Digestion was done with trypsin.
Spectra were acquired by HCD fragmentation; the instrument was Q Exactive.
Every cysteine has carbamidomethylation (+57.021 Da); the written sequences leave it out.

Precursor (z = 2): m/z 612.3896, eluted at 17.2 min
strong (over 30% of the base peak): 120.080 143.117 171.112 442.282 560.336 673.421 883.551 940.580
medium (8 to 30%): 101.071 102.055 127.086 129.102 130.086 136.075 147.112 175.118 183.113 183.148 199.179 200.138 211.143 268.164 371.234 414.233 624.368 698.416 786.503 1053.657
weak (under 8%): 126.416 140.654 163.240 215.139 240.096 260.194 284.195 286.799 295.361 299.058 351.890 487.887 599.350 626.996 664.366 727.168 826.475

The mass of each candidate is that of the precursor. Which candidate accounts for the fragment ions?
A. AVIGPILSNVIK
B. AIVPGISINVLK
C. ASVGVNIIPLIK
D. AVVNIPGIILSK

Which one? A, AVIGPILSNVIK.

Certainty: firm
Peak identities:
* 129.10 = y1-H2O
* 130.09 = y1-NH3
* 143.12 = a2
* 147.11 = y1
* 171.11 = b2
* 183.15 = int(PI-CO)
* 211.14 = int(PI)
* 260.19 = y2
* 268.16 = int(IGP)
* 284.20 = b3
* 414.23 = int(LSNV)
* 442.28 = y8++
* 560.34 = y5
* 624.37 = int(PILSNV)
* 673.42 = y6
* 786.50 = y7
* 883.55 = y8
* 940.58 = y9
* 1053.66 = y10